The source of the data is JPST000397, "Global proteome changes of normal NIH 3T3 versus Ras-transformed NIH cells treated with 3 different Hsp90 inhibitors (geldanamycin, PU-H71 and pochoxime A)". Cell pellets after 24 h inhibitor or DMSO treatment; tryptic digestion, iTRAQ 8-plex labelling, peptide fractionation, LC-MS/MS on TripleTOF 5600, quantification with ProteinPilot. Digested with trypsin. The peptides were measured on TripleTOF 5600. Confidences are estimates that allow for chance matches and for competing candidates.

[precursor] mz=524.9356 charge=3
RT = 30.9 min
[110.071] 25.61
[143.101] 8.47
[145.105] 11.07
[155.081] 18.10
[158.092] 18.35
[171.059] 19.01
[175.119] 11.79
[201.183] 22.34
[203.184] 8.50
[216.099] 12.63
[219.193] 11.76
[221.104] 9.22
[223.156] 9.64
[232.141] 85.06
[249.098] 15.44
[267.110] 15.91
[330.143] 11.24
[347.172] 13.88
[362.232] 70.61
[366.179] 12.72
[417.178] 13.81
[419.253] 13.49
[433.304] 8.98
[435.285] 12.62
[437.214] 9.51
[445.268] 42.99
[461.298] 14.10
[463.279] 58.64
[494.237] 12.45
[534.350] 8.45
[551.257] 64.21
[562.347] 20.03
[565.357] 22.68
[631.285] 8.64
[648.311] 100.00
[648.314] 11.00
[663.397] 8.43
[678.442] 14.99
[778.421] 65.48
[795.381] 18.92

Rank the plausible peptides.
(itraq8)-GTVTDFPGFDGR (prob. 99%)

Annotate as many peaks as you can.
  155.081 int PG
  158.092 y1-NH3
  175.119 y1
  232.141 y2
  330.143 y3-NH3
  347.172 y3
  362.232 b1
  417.178 int DFPG
  435.285 a2
  445.268 b2-H2O
  463.279 b2
  494.237 y4
  534.350 a3
  551.257 y5
  562.347 b3
  631.285 y6-NH3
  648.311 y6
  663.397 b4
  778.421 b5
  795.381 y7